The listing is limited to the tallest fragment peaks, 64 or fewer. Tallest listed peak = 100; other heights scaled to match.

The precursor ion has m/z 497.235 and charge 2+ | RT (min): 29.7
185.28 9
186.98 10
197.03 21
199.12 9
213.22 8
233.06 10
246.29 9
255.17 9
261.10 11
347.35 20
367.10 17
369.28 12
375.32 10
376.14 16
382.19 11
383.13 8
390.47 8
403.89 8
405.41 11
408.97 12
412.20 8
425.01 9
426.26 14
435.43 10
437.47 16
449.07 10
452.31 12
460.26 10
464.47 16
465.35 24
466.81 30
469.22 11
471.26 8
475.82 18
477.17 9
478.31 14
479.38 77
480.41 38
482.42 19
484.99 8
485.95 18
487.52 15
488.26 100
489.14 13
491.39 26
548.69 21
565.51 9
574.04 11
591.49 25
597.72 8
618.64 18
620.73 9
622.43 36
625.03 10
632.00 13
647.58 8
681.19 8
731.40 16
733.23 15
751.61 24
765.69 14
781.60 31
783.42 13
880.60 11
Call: EIEGW[Dioxidation]TAR (probable)
PTMs: dioxidation on W5 | Theoretical neutral mass: 992.4563 Da | Bonds covered: 5 of 7 | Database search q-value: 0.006
Fragment ions: 246.29 = y2 | 347.35 = y3 | 412.20 = b4-17 | 488.26 = precursor-18(2+) | 565.51 = y4 | 622.43 = y5 | 751.61 = y6

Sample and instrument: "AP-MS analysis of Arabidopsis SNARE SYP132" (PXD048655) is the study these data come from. The sample was sourced from Arabidopsis thaliana. Sample details: material: plasma membrane fraction, GFP-trap co-immunoprecipitate. Digestion: trypsin. Spectra were recorded on LTQ Orbitrap Elite using CID fragmentation. Fragments were measured at unit resolution, so match them within 0.5 m/z.